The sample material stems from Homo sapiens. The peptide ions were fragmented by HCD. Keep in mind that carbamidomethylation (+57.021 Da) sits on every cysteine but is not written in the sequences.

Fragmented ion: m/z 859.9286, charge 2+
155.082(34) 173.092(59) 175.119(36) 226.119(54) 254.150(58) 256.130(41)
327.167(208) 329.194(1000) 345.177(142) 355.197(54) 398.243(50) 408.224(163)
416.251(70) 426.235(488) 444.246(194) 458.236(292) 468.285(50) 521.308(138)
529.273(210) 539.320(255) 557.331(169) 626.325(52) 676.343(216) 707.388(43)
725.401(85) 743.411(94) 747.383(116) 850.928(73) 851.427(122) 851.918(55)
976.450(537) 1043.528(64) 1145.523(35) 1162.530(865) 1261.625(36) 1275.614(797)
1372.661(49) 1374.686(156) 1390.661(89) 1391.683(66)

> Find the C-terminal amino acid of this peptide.
Arginine, i.e. R.

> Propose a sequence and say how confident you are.
ATATVLWDNAFAEPGR
Conf.: 0.99

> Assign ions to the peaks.
155.08: b2-H2O; 173.09: b2; 175.12: y1; 226.12: b3-H2O; 327.17: b4-H2O; 329.19: y3; 345.18: b4; 416.25: a5; 426.24: b5-H2O; 444.25: b5; 458.24: y4; 529.27: y5; 539.32: b6-H2O; 557.33: b6; 676.34: y6; 725.40: b7-H2O; 743.41: b7; 747.38: y7; 850.93: prec-H2O^2+; 851.43: prec-H2O^2+ isotope; 976.45: y9; 1043.53: b10; 1162.53: y10; 1261.63: b12; 1275.61: y11; 1372.66: b13-H2O; 1374.69: y12; 1390.66: b13

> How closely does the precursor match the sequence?
m/z (calc) = 859.9285; error = +0.2 ppm.